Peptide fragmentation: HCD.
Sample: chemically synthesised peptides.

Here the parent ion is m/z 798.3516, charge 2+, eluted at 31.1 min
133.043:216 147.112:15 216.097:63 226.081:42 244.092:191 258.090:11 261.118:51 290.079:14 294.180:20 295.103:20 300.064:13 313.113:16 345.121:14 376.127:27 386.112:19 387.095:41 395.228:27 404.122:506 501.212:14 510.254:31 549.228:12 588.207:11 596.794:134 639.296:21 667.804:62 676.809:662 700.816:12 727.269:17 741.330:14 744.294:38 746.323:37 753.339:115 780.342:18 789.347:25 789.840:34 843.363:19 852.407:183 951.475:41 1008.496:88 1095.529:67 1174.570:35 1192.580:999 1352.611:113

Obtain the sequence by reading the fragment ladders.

The precursor m/z of 798.3516 at charge 2+ translates to a neutral mass of 1594.689 Da.

The y ions, taken from the C-terminus, build up from water plus a proton (19.018):
y1 147.112: +128.094 = K
y2 294.180: +147.068 = F
y3 395.228: +101.048 = T
y4 510.254: +115.026 = D
y5 639.296: +129.042 = E
y6 753.339: +114.043 = N
y7 852.407: +99.068 = V
y8 951.475: +99.068 = V
y9 1008.496: +57.021 = G
y10 1095.529: +87.033 = S
y11 1192.580: +97.051 = P
y12 1352.611: +160.031 = C(+57.02)
Beyond the last y ion, up to the whole peptide (MH+): 243.08 = a gap, perhaps D + Q, or E + N, or G + W

b series, read from the N-terminus, beginning at a proton (1.007):
b2 244.092: +243.085 = a gap, perhaps D + Q, or E + N, or G + W
b3 404.122: +160.030 = C(+57.02)
b5 588.207: +184.085 = a gap, perhaps P + S
b(n) 744.294: +156.087 = a gap, perhaps R, or G + V
b(n) 843.363: +99.069 = V

These singly charged ions give only part of the sequence: (243.085 Da)C(cam)PSGVVNEDTFK.

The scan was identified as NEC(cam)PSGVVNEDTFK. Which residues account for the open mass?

Gap 243.085 -> NE (243.086)
Peptide mass: 1594.693 Da (calculated).

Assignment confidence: 0.99
Peak annotations: y1 147.112, y2 294.180, y3 395.228, y4 510.254, y5 639.296, y6 753.339, y7 852.407, y8 951.475, y9 1008.496, y10 1095.529, y11 1192.580, y11++ 596.794, y12 1352.611, y12++ 676.809, y13++ 741.330, b2 244.092, b3 404.122, b5 588.207, b7 744.294, b8 843.363, y11-H2O 1174.570, y12-H2O++ 667.804, b2-H2O 226.081, b3-H2O 386.112, b3-NH3 387.095, b7-NH3 727.269, a2 216.097, a3 376.127, precursor-H2O++ 789.347, precursor-NH3++ 789.840, C(cam)P internal 258.090, EC(cam) internal 290.079, C(cam)PS internal 345.121, imm. C(cam) 133.043